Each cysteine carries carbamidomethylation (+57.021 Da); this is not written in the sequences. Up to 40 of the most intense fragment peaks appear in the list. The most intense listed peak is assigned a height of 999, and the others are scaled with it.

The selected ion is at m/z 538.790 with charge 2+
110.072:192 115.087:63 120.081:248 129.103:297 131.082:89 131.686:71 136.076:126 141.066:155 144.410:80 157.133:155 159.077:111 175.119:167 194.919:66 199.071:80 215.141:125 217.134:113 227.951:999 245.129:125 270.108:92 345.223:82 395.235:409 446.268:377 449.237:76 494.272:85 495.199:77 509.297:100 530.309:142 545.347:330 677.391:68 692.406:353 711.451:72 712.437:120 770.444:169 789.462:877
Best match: ASEPFVTGIR
Match probability: 99%
Chemical formula: C48H77N13O15
Monoisotopic mass: 1075.5662 Da
Matched intensity: 54%
Cleavages seen: 7 of 9
Measured neutral mass: 1075.565 Da
Residues the ladder does not order: A1-S2, G8-I9
Fragment annotation: [(120.081, "F immonium"), (131.082, "a2"), (141.066, "b2-H2O"), (159.077, "b2"), (175.119, "y1"), (217.134, "internal PF-CO"), (245.129, "internal PF"), (270.108, "b3-H2O"), (345.223, "y3"), (395.235, "y7^2"), (446.268, "y4"), (494.272, "y9-H2O^2"), (545.347, "y5"), (692.406, "y6"), (789.462, "y7")]

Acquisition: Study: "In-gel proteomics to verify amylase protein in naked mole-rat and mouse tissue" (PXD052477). The study covers Mus musculus and Heterocephalus glaber. The sample: extract: in-gel tryptic digest. For digestion, trypsin was used. Acquired on Orbitrap Exploris 480 with HCD.